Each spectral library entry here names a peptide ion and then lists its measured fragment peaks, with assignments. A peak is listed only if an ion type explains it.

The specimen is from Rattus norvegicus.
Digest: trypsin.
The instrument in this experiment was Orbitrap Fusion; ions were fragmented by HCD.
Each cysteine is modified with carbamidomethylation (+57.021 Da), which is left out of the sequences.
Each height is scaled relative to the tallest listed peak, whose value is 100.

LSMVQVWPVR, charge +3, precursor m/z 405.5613
371.239;100.00% [y3]
159.091;89.99% [imm W]
175.119;35.50% [y1]
557.319;29.60% [y4]
656.388;12.58% [y5]
186.124;12.29% [y3 2+]
314.153;11.32% [b3-H2O]
228.135;9.58% [int VQ]
431.232;8.29% [b4]
354.214;7.60% [y3-NH3]
274.187;7.41% [y2]
201.123;7.36% [b2]
332.164;6.96% [b3]
169.133;5.96% [int PV-CO]
257.161;5.20% [y2-NH3]
403.238;5.08% [a4]
219.080;5.04% [int SM]
270.650;5.02% [y4-NH3 2+]
784.440;4.87% [y6]
559.288;4.60% [b5]
353.231;3.97% [y3-H2O]
197.129;3.77% [int PV]
Probability correct: 0.99

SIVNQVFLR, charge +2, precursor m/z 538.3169
173.128;100.00% [a2]
875.508;84.08% [y7]
776.439;61.67% [y6]
201.123;46.04% [b2]
534.336;20.78% [y4]
662.394;18.65% [y5]
435.272;18.09% [y3]
175.119;16.67% [y1]
120.080;16.41% [imm F]
645.368;11.68% [y5-NH3]
858.486;8.56% [y7-NH3]
214.119;7.44% [int VN]
288.203;7.29% [y2]
243.109;6.35% [int NQ]
759.419;6.05% [y6-NH3]
Probability correct: 0.99